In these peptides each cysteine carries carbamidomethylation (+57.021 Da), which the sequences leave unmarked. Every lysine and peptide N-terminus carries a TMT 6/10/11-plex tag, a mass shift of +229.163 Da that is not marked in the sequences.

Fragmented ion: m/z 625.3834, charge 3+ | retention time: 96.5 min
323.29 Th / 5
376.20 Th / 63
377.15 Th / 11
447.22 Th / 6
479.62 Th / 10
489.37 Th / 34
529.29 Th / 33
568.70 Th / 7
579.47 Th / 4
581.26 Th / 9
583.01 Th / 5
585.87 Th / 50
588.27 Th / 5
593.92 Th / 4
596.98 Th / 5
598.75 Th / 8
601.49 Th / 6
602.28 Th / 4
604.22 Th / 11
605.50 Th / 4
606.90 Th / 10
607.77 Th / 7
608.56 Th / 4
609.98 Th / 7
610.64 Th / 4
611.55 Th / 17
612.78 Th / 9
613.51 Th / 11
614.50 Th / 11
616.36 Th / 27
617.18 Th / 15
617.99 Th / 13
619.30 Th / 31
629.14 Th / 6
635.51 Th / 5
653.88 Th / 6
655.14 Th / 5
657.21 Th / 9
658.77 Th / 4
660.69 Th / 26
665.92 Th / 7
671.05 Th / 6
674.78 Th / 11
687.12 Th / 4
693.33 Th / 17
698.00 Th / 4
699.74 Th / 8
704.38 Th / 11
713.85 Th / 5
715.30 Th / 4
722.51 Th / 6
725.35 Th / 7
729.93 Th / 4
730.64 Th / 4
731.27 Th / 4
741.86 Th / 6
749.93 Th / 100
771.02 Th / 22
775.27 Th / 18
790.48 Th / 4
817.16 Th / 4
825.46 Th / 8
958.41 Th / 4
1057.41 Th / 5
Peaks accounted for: y_1 +K = 376.20 | y_2 +L = 489.37 | y_4 +SQ = 704.38 | b_8 = 958.41 | b_8(2+) = 479.62 | b_9 +V = 1057.41 | b_9(2+) = 529.29 | b_10(2+) +L = 585.87 | b_12(2+) +SQ = 693.33 | b_13(2+) +L = 749.93 | precursor-H2O(3+) = 619.30 | y_1 isotope = 377.15
Best match: TVESGALAVLSQLK (very high, 99%)
PTMs: only the fixed ones | Monoisotopic mass: 1873.1290 Da | Mass error: -0.3 ppm | Explained intensity: 47% | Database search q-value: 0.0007 | Protein: Immunoglobulin superfamily containing leucine-rich repeat protein 2 (Islr2, Q5RKR3) | Position in protein: 89-102 | Species: Mus musculus | Measured neutral mass: 1873.128 Da | Order taken from the database: T1-A8, S11-Q12

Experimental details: Organism of origin: Mus musculus. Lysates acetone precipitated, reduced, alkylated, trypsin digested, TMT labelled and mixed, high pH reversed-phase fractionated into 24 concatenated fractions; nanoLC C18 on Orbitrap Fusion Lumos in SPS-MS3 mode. Protease used: trypsin. The method of fragmentation was CID. Low-resolution MS/MS; allow 0.5 m/z on fragment masses.